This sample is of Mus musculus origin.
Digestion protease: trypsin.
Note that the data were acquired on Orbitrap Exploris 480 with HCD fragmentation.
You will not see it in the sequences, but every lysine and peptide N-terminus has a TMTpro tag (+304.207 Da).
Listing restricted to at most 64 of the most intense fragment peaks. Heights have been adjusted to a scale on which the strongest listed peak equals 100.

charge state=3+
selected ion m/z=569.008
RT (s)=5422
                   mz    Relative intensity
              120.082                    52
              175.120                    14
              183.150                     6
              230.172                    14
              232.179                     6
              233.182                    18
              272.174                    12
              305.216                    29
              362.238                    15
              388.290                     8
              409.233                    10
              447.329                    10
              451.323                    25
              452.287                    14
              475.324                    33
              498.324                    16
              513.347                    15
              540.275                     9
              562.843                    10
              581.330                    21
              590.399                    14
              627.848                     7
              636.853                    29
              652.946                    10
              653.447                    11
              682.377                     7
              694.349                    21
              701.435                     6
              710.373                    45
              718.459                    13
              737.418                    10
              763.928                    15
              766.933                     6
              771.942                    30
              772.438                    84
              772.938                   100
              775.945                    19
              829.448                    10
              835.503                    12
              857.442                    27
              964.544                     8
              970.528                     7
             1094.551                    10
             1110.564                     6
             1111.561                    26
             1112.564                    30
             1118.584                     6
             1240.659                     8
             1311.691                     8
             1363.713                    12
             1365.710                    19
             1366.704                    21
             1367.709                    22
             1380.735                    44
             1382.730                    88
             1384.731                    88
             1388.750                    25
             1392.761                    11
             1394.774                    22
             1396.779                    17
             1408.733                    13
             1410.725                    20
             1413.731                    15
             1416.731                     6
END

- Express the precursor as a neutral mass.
  1704.002 Da, which is the difference m/z − 1.00728 multiplied by 3.

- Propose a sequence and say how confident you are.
  FEEFLQRK (confident, 99%)

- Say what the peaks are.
  Imm-F = 120.082, intact tag = 305.216, y1 = 451.323, b1 = 452.287, y5 2+ = 498.324, y6 2+ = 562.843, b2 = 581.330, y2-NH3 = 590.399, b7 2+ = 627.848, a3 = 682.377, b3 = 710.373, y3-NH3 = 718.459, a4 = 829.448, b4 = 857.442, b5 = 970.528